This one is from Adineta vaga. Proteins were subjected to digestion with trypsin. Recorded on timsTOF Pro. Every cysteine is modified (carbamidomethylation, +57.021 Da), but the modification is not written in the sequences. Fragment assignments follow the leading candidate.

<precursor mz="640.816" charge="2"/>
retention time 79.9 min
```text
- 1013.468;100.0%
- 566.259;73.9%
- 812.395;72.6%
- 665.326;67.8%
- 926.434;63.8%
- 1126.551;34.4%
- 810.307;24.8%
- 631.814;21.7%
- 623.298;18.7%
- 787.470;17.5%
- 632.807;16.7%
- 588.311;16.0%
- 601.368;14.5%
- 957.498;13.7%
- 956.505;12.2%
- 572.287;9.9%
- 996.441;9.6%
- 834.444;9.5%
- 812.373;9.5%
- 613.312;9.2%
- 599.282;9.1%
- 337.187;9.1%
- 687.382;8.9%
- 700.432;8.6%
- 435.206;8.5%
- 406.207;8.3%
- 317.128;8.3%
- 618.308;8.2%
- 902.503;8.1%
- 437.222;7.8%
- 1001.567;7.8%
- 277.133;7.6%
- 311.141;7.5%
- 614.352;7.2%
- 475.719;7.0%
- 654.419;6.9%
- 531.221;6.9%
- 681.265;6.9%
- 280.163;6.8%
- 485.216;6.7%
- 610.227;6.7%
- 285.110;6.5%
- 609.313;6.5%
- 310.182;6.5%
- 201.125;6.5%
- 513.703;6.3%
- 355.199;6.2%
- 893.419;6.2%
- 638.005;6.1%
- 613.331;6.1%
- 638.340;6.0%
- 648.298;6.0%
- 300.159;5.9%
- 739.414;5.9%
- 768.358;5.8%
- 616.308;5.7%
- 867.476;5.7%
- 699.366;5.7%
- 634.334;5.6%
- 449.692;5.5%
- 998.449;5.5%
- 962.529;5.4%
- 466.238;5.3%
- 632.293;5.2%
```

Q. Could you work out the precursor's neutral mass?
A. It is 1279.617 Da, since (m/z − 1.00728) × 2 gives that value.

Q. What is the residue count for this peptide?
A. Length: 11 residues.

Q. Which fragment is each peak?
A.
- 201.125: int(LS)
- 337.187: b4-H2O+
- 355.199: b4+
- 437.222: y3+
- 566.259: y4+
- 588.311: a6+
- 599.282: b6-NH3+
- 616.308: b6+
- 631.814: parent-H2O++
- 648.298: y5-NH3+
- 665.326: y5+
- 812.395: y6+
- 926.434: y7+
- 996.441: y8-NH3+
- 1013.468: y8+
- 1126.551: y9+

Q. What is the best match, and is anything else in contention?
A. GPLSNFVEFDR
Confidence: confident

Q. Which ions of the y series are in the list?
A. y3, y4, y5, y6, y7, y8 and y9.